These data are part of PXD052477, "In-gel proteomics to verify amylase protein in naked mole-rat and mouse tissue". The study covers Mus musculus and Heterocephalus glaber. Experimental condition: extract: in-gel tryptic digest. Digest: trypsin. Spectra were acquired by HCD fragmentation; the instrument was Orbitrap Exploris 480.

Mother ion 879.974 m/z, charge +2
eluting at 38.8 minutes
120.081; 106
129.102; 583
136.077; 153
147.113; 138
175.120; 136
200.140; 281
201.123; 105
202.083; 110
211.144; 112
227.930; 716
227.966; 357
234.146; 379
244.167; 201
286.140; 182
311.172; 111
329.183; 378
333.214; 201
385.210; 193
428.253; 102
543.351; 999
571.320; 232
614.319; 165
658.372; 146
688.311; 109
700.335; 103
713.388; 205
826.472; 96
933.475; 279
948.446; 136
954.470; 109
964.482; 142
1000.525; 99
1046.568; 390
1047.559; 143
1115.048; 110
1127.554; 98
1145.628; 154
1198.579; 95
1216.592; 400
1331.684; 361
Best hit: AKEVGEVLC[+71.0371]TDPLVSK
Reliability: very likely, 90%
PTMs: propionamide on C9
Calculated mass: 1757.9233 Da
Matched intensity: 66%
Measured neutral mass: 1757.933 Da
Residues the ladder does not order: A1-K2, G5-E6, P12-L13
Assigned peaks: y1-H2O 129.102; y1 147.113; b2 200.140; PL internal 211.144; y2 234.146; EVG internal 286.140; b3-H2O 311.172; b3 329.183; y3 333.214; VGEV internal 385.210; b4 428.253; y5 543.351; b6 614.319; y6 658.372; b7 713.388; b8 826.472; y8 933.475; b9 1000.525; y9 1046.568; y10 1145.628; b11-H2O 1198.579; b11 1216.592; y12 1331.684